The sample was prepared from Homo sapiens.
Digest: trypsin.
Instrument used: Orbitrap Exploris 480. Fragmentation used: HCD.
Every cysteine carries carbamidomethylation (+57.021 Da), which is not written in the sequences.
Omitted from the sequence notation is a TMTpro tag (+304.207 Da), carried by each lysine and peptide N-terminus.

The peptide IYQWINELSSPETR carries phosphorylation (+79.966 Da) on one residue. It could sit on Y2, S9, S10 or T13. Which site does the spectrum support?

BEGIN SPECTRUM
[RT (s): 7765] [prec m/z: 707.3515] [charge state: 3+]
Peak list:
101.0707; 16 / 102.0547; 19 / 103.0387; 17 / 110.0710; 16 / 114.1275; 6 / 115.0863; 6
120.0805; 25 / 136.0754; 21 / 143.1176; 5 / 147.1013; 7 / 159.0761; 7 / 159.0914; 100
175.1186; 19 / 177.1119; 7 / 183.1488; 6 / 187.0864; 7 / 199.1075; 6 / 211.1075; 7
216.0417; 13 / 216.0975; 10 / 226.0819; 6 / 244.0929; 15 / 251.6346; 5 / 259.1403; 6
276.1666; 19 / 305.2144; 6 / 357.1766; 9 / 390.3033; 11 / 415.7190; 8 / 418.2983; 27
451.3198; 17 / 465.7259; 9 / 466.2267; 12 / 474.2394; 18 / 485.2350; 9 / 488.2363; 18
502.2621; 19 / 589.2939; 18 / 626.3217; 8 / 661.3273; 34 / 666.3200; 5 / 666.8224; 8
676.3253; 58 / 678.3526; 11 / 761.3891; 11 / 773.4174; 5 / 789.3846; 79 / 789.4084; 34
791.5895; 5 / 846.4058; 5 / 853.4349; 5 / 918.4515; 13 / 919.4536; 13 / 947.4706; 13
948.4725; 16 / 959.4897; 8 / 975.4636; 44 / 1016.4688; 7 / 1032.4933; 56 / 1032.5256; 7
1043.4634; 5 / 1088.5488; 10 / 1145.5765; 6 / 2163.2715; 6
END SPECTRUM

With the modification at Y2, the peptide reads IY[+79.9663]QWINELSSPETR. The site that agrees with y6 at 676.3253, b3 at 789.3846 and y9 at 1032.4933 is Y2 and not S9. For y6 at 676.3253, b3 at 789.3846 and y9 at 1032.4933, Y2 gives a match and placement on S10 gives none. The observation of y6 at 676.3253, b3 at 789.3846 and y9 at 1032.4933 is consistent with Y2 and inconsistent with T13.

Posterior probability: 99%
Matched peaks: y1 = 175.1186, y2 = 276.1666, y4 = 502.2621, y4^2 = 251.6346, y5 = 589.2939, y6 = 676.3253, y7 = 789.4084, y8 = 918.4515, y9 = 1032.4933, y10 = 1145.5765, b1 = 418.2983, b2 = 661.3273, b3 = 789.3846, b4 = 975.4636, b5 = 1088.5488, y2-NH3 = 259.1403, y4-NH3 = 485.2350, a1 = 390.3033, a3 = 761.3891, a4 = 947.4706, int(NE-CO) = 216.0975, int(NE-H2O) = 226.0819, int(NE) = 244.0929, int(INE) = 357.1766, Q immonium = 101.0707, E immonium = 102.0547, Y immonium = 136.0754, W immonium = 159.0914, Y(ph) immonium = 216.0417, cleaved tag = 305.2144, y8 M+1 = 919.4536